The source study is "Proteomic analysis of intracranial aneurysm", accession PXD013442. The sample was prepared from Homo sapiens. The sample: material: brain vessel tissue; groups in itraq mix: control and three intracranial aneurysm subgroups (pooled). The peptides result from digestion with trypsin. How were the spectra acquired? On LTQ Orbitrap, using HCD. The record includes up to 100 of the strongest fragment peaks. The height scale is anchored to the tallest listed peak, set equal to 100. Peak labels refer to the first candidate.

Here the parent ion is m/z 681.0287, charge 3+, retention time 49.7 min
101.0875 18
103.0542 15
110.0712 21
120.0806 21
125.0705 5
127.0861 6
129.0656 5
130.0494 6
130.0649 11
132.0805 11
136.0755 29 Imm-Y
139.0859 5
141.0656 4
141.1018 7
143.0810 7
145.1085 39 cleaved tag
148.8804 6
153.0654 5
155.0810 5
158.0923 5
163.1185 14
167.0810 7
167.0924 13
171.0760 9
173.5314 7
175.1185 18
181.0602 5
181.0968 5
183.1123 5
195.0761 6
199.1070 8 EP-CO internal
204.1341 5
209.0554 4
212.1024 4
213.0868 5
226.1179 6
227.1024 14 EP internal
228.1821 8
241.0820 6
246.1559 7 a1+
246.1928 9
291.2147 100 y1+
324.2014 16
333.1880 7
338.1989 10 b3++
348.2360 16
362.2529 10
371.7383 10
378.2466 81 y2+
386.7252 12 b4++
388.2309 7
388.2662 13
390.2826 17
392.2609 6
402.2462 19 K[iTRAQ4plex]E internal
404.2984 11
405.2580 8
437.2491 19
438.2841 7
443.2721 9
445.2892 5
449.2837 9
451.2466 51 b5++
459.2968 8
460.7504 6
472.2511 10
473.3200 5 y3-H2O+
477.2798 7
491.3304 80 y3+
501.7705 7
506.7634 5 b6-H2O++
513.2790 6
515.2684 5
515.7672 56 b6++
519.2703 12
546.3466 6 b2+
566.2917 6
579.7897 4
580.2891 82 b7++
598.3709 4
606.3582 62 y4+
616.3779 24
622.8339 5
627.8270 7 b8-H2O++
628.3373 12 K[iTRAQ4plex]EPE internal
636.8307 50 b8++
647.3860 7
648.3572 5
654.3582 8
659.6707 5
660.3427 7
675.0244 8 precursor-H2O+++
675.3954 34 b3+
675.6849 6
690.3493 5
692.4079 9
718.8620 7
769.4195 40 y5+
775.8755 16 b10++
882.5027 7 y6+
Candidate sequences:
1. [iTRAQ4plex]-EK[iTRAQ4plex]EPEEELYDLSK[iTRAQ4plex] 0.99
Mods: an iTRAQ 4-plex tag on the N-terminus, an iTRAQ 4-plex tag on K2 and an iTRAQ 4-plex tag on K13; Precursor mass error: +0.7 ppm; Bond coverage: 11 of 12; Protein: Fermitin family homolog 3 (FERMT3, Q86UX7); Precursor neutral mass: 2040.064 Da; Order taken from the database: E1-K2